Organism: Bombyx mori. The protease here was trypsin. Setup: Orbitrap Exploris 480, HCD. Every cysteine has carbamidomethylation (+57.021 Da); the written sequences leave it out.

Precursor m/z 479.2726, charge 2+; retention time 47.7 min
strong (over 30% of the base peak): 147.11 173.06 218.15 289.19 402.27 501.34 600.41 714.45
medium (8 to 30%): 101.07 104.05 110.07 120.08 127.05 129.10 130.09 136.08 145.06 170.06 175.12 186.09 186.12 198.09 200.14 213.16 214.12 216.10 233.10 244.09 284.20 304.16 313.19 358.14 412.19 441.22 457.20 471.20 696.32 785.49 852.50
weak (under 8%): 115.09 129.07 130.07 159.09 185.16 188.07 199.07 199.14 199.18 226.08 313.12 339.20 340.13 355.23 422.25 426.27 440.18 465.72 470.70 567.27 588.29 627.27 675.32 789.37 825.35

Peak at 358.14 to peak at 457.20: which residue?
The step is 99.06; valine (V) has residue mass 99.07 and matches it.

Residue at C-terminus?
Lysine (K)

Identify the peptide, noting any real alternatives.
#1 DGANVVIAAK - 99%

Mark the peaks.
m/z 101.07: internal GA-CO
m/z 129.07: internal GA
m/z 129.10: y1-H2O
m/z 130.09: y1-NH3
m/z 145.06: a2
m/z 147.11: y1
m/z 173.06: b2
m/z 185.16: internal VI-CO
m/z 186.09: internal AN
m/z 186.12: internal NV-CO
m/z 199.14: internal VV
m/z 200.14: y2-H2O
m/z 213.16: internal VI
m/z 214.12: internal NV
m/z 216.10: a3
m/z 218.15: y2
m/z 226.08: b3-H2O
m/z 244.09: b3
m/z 284.20: internal VIA
m/z 289.19: y3
m/z 313.19: internal NVV
m/z 340.13: b4-H2O
m/z 355.23: internal VIAA
m/z 358.14: b4
m/z 402.27: y4
m/z 426.27: internal NVVI
m/z 440.18: b5-NH3
m/z 457.20: b5
m/z 501.34: y5
m/z 600.41: y6
m/z 714.45: y7
m/z 785.49: y8

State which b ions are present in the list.
b2, b3, b4 and b5.

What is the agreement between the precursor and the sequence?
Calc. m/z 479.2718, error +1.6 ppm.

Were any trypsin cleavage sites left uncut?
It has none.

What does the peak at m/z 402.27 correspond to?
Identity of m/z 402.27: y4 - the last 4 residues (IAAK), charge 1+.